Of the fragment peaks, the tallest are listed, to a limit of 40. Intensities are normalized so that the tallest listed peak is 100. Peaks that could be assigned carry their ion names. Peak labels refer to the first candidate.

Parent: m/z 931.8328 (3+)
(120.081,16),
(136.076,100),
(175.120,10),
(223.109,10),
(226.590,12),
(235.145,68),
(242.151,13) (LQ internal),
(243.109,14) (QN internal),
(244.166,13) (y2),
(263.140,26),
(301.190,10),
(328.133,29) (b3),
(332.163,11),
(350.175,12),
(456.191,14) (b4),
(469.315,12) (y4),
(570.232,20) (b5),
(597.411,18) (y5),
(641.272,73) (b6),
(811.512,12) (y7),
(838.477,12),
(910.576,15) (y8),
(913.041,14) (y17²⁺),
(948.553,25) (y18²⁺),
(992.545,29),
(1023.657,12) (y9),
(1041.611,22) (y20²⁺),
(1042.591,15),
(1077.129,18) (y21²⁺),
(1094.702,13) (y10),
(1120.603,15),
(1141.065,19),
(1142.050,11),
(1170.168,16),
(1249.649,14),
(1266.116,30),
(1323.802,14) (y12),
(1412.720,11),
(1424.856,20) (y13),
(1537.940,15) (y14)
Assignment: C(pyrocam)ALQNAASVAGMVLTTQAIVVDKPKPK
Estimated probability: 0.40
Runners-up: another sequence or form (prob. 0.60)

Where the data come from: The sample was taken from Arabidopsis thaliana. Sample details: strain: Col-0; genotype: wild type; treatment: 15N metabolic labelling. The protease used was trypsin. Setup: Orbitrap Exploris 240, HCD.